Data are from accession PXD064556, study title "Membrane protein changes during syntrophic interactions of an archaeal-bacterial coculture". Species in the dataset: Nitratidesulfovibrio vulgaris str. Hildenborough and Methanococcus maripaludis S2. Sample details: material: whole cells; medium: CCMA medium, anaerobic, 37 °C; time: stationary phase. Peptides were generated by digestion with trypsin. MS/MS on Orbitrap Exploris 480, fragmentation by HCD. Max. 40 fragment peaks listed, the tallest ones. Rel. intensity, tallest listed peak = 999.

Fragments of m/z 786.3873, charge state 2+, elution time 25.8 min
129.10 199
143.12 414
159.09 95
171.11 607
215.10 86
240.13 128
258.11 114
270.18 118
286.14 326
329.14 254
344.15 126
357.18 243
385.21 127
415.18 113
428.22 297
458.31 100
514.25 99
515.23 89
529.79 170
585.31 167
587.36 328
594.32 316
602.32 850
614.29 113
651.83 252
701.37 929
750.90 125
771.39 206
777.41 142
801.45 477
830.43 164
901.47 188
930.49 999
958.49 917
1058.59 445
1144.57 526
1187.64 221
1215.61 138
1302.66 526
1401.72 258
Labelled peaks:
602.32	y6
830.43	y8
901.47	y9
958.49	y10
1144.57	y11
1215.61	y12
171.11	b2
286.14	b3
357.18	b4
428.22	b5
614.29	b6
129.10	y1-H2O
143.12	a2
215.10	VD internal
258.11	DAA internal
159.09	immonium W
Leading candidate: AVDAAWGAEVPSAAEK, 0.90
Mods: none | Formula: C69H106N18O24 | Monoisotopic mass: 1570.7627 Da | Error: -1.7 ppm | Intensity explained: 44% | Bonds covered: 8 of 15 | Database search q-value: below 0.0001 | Protein: F420-non-reducing hydrogenase subunit alpha (vhuA, Q6LWL5) | Protein positions: 75-90 | Species: Methanococcus maripaludis | Observed mass: 1570.760 Da
Further peaks fit a co-eluting peptide: AVVDEKEVDEVIAR, 2+, precursor 786.43. Ions: b3 270.18, b4 385.21, y4 458.31, b5 514.25, y5 587.36, b7 771.39, y7 801.45, y8 930.49, y9 1058.59, y10 1187.64, y11 1302.66, y12 1401.72